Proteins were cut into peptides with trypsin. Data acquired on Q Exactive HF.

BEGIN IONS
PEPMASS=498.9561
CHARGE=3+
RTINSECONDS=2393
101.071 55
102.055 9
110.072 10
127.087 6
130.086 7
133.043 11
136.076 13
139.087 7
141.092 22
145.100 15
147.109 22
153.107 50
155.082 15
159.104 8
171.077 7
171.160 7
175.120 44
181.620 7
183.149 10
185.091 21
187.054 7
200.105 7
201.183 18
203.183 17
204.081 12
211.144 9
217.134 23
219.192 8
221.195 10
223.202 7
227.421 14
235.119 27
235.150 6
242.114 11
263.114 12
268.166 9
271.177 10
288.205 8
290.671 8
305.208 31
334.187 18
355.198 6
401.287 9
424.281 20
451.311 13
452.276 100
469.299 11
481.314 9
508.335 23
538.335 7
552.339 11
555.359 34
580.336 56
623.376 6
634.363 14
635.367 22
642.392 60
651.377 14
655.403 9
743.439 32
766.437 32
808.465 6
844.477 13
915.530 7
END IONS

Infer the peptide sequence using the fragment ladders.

For the precursor at m/z 498.9561 in charge state 3+, the neutral mass is 1493.846 Da.

y ions in order from the C-terminus, measured from water plus a proton (19.018):
y1 175.120: +156.102 = R
y2 288.205: +113.085 = L/I
y3 401.287: +113.082 = L/I
y5 555.359: +154.072 = a mass that would fit G + P
y6 642.392: +87.033 = S
y7 743.439: +101.047 = T
y8 844.477: +101.038 = T
y9 915.530: +71.053 = A
Between the last y ion and the whole peptide (MH+): 579.32 = a mass that would fit F + Q, after taking off the terminal +304.21

Reading the b ions from the N-terminus, with a proton (1.007) as the start:
b1 452.276: +451.269 = F with the terminal +304.21
b2 580.336: +128.060 = Q
b3 651.377: +71.041 = A

Result: (+304.21)-FQATTS[gap 154.072]LLR, incomplete where a mass is shown. Leu and Ile weigh the same, so both are written L.

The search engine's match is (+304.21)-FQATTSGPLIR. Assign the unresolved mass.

154.072 = GP (calculated 154.074)
The whole peptide comes to 1493.851 Da, against 1493.846 measured.

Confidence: 0.99
Assignments: 101.071 is imm Q, 127.087 is int GP-CO, 155.082 is int GP, 175.120 is y1, 183.149 is int PL-CO, 200.105 is int QA, 211.144 is int PL, 242.114 is int SGP, 268.166 is int GPL, 271.177 is y2-NH3, 288.205 is y2, 355.198 is int SGPL, 401.287 is y3, 424.281 is a1, 452.276 is b1, 481.314 is y4-NH3, 538.335 is y5-NH3, 552.339 is a2, 555.359 is y5, 580.336 is b2, 623.376 is a3, 634.363 is b3-NH3, 642.392 is y6, 651.377 is b3, 743.439 is y7, 844.477 is y8, 915.530 is y9